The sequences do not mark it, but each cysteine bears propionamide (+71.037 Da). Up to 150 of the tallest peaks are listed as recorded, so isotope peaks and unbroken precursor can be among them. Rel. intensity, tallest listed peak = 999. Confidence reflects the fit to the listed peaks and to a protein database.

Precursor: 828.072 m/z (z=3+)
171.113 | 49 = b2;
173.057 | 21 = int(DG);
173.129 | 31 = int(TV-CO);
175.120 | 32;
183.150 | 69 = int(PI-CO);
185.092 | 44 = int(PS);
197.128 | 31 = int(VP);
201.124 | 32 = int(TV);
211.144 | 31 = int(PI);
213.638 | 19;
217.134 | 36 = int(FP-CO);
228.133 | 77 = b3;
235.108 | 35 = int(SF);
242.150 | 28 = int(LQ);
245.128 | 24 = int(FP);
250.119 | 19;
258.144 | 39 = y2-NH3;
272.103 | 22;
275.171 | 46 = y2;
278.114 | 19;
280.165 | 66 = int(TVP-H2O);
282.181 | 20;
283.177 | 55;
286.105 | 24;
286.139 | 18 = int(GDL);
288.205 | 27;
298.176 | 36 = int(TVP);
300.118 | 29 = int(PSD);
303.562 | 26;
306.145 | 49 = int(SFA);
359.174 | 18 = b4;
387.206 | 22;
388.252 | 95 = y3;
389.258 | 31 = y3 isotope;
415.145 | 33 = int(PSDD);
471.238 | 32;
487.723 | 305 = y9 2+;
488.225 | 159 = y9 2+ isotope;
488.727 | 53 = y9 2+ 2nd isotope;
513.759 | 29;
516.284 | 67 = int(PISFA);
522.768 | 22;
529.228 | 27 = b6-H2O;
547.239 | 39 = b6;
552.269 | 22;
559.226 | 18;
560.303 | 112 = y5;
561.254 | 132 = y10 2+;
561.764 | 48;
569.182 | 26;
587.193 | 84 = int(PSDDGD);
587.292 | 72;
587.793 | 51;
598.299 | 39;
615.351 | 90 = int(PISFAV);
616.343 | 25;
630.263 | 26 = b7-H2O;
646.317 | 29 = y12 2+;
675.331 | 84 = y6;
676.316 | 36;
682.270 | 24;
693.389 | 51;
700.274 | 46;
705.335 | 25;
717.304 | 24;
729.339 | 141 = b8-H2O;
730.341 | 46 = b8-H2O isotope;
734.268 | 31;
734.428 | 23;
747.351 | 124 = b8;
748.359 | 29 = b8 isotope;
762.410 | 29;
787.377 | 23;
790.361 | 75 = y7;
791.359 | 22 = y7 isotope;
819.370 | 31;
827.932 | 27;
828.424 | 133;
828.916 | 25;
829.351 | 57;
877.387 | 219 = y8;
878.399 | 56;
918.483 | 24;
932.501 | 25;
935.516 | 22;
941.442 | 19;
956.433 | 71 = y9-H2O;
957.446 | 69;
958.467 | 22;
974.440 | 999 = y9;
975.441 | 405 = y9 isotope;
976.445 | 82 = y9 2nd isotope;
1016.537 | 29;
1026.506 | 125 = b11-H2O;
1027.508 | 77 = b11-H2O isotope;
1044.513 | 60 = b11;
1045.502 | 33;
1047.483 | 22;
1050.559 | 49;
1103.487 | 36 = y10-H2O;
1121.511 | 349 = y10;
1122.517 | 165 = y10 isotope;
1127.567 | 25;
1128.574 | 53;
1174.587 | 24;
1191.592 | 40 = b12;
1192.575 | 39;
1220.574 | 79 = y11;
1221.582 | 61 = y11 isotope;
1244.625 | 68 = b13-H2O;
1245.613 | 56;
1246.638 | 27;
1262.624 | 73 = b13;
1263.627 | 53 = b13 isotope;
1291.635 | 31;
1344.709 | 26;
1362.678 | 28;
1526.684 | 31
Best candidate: GLGMGMTVPISFAVFPSDDGDLQK, probability 0.99
Molecular formula: C110H172N26O35S2; Calculated monoisotopic mass: 2481.1920 Da; Neutral mass: 2481.194 Da; Order not fixed by the main ion series: G1-L2, G5-M6, T7-V8, P9-S11, G20-D21, Q23-K24

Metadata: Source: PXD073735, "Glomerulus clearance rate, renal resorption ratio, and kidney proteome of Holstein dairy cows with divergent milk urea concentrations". In terms of species, the sample is from Bos taurus. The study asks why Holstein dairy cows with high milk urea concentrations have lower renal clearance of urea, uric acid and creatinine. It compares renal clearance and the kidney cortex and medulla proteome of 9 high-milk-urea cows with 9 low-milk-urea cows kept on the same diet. Recorded for this sample: strain: German Holstein; material: kidney cortex and medulla; medium: total mixed ration, 15% crude protein. Enzyme used for proteolysis: trypsin. Acquired on Q Exactive HF.